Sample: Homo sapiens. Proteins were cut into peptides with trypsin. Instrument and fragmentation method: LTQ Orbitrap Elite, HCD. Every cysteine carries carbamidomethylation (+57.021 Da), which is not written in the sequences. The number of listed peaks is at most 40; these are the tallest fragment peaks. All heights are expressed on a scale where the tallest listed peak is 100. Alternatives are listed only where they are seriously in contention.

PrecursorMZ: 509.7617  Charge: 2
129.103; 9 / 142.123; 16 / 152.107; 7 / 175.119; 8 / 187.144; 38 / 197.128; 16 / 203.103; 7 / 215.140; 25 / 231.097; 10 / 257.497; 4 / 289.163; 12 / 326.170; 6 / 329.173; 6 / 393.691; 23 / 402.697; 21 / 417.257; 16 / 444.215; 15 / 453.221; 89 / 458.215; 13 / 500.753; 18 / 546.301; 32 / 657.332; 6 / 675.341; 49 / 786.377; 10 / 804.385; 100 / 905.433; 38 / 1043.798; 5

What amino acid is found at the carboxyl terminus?
R (arginine).

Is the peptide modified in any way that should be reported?
Negative.

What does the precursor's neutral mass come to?
1017.509 Da, obtained as 2 × (m/z − 1.00728).

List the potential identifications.
LTEEEKNR
Certainty: confident

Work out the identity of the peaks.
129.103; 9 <none> / 142.123; 16 <none> / 152.107; 7 <none> / 175.119; 8 <y1> / 187.144; 38 <a2> / 197.128; 16 <b2-H2O> / 203.103; 7 <TE-CO internal> / 215.140; 25 <b2> / 231.097; 10 <TE internal> / 257.497; 4 <none> / 289.163; 12 <y2> / 326.170; 6 <b3-H2O> / 329.173; 6 <y5-H2O²⁺> / 393.691; 23 <y6-H2O²⁺> / 402.697; 21 <y6²⁺> / 417.257; 16 <y3> / 444.215; 15 <y7-H2O²⁺> / 453.221; 89 <y7²⁺> / 458.215; 13 <none> / 500.753; 18 <p-H2O²⁺> / 546.301; 32 <y4> / 657.332; 6 <y5-H2O> / 675.341; 49 <y5> / 786.377; 10 <y6-H2O> / 804.385; 100 <y6> / 905.433; 38 <y7> / 1043.798; 5 <none>

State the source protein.
Alpha-S2-casein (CSN1S2, P02663, Bos taurus), residues 168 to 175.

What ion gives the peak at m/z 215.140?
The identity of the m/z 215.140 peak is b2: the first 2 residues (LT), charge 1+.

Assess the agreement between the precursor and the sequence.
Compared with the calculated m/z (509.7618), the error amounts to -0.2 ppm.

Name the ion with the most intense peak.
The peak at m/z 804.385 is the ion y6, which here means the last 6 residues (EEEKNR), charge 1+.